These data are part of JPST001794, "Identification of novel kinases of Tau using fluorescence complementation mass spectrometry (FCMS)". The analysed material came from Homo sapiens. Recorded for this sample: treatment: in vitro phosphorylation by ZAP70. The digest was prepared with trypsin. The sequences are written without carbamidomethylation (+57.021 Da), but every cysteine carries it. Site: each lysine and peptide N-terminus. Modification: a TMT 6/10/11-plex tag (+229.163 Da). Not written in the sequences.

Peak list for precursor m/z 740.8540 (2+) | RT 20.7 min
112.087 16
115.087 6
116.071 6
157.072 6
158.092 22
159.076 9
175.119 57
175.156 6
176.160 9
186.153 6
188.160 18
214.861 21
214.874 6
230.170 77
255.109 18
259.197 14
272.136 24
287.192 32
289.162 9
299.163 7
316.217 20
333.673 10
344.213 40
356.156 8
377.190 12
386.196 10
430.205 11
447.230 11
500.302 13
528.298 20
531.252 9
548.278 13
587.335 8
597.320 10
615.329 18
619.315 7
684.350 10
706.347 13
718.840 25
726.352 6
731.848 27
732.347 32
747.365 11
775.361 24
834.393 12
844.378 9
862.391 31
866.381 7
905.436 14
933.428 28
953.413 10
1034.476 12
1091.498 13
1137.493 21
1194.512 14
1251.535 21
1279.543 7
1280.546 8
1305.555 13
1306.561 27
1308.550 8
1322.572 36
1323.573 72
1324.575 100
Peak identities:
175.119  y1
289.162  y2
447.230  y4
548.278  y5
619.315  y6
706.347  y7
866.381  y8
953.413  y9
1137.493  y11
1194.512  y12
287.192  b1
344.213  b2
528.298  b4
615.329  b5
775.361  b6
862.391  b7
933.428  b8
1034.476  b9
1091.498  b10
158.092  y1-NH3
272.136  y2-NH3
430.205  y4-NH3
531.252  y5-NH3
597.320  b5-H2O
844.378  b7-H2O
259.197  a1
316.217  a2
500.302  a4
587.335  a5
747.365  a6
834.393  a7
905.436  a8
731.848  precursor-H2O++
732.347  precursor-NH3++
159.076  int. SA
112.087  immonium R-NH3
230.170  intact tag
Interpretation: GGPSSCSATGTNR
Probability: 0.99
Modifications: only the fixed ones
Formula: C54[13C]4H98N19[15N]O23S
Theoretical neutral mass: 1479.6939 Da
Explained intensity: 60%
Protein: Protease 1 (P15636)
Residues: 416-428
Residues the ladder does not order: P3-S4